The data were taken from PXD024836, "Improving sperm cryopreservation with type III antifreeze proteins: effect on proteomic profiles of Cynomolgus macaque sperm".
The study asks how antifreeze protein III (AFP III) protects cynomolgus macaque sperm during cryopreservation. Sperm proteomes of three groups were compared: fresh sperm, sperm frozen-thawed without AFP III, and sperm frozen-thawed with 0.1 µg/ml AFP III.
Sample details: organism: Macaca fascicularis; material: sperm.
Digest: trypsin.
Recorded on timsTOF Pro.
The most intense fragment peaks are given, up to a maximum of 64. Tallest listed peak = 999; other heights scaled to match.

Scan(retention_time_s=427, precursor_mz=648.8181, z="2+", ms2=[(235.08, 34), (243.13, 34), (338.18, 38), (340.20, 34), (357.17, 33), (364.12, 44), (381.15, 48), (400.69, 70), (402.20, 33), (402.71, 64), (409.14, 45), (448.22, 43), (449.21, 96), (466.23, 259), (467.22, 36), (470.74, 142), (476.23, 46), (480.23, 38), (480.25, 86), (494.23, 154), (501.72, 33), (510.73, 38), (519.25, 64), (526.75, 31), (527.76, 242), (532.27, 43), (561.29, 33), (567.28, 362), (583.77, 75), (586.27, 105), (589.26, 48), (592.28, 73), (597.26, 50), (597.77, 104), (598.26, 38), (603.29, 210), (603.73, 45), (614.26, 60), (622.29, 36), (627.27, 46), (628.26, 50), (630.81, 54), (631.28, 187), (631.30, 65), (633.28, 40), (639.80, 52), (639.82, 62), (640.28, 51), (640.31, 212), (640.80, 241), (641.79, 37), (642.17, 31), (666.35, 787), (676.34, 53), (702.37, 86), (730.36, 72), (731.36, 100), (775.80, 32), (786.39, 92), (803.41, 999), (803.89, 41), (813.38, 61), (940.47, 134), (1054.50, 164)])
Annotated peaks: 338.18: y2; 357.17: b6-17(2+); 381.15: int(ENH); 466.23: a4; 470.74: y8(2+); 480.23: b9(2+); 480.25: y4; 494.23: b4; 527.76: y9(2+); 567.28: y5; 583.77: y10-17(2+); 592.28: y10(2+); 603.29: a5; 614.26: b5-17; 631.28: b5; 639.82: precursor-18(2+); 640.31: precursor-17(2+); 640.80: precursor-17(2+) M+1; 666.35: y6; 730.36: b6; 803.41: y7; 940.47: y8; 1054.50: y9
Proposed peptides:
  LENHHVSAAYR	99%
Formula: C56H85N19O17 | Monoisotopic mass: 1295.6371 Da | Error: -11.9 ppm | Cleavages seen: 8 of 10 | Measured neutral mass: 1295.622 Da